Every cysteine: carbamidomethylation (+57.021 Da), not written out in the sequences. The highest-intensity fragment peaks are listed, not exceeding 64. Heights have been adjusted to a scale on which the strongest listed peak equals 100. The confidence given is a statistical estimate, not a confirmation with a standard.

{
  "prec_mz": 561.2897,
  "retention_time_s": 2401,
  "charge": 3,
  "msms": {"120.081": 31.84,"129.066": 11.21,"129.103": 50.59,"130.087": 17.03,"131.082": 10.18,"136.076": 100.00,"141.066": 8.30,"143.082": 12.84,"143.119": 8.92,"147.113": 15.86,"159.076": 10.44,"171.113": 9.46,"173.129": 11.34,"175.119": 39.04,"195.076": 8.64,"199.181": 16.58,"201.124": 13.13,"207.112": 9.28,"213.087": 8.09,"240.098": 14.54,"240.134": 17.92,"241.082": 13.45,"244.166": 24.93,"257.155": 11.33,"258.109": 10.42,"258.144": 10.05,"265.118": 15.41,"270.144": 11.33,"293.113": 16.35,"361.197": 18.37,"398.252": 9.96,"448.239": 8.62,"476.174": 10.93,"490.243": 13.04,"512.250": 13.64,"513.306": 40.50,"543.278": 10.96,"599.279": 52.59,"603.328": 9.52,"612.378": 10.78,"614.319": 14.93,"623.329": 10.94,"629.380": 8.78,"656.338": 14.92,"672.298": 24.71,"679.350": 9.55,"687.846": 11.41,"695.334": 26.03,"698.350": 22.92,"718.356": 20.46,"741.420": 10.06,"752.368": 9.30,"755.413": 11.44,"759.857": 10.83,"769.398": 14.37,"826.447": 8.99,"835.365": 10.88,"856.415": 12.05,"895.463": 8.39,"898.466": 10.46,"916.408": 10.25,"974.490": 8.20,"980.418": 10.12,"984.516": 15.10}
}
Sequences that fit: {"QIREEVASAVSSSYR": "99%"}
Molecular formula: C70H116N22O26
Calculated monoisotopic mass: 1680.8431 Da
Matched intensity: 35%
Bond coverage: 9 of 14
Protein: Microtubule-associated protein 6 (MAP6, Q96JE9)
Position in protein: 288-302
Order taken from the database: Q1-R3, S12-Y14
Peak identities:
136.076 → imm Y
175.119 → y1
240.134 → internal VAS-H2O
258.144 → internal VAS
398.252 → b3
448.239 → b8-H2O 2+
512.250 → y4
599.279 → y5
656.338 → b5
698.350 → y6
752.368 → y7-NH3
755.413 → b6
769.398 → y7
826.447 → b7
856.415 → y8
895.463 → b8-H2O
984.516 → b9

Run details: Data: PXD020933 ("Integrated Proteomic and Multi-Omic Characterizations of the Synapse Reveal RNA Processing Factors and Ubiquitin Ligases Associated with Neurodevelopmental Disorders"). Species in the dataset: Homo sapiens and Mus musculus. The sample: strain: hiPSC-derived induced neurons; material: induced neurons; time: 3 weeks; extract: postsynaptic density fraction. Digestion protease: trypsin. Peptides were fragmented with HCD and the spectra were recorded on Q Exactive.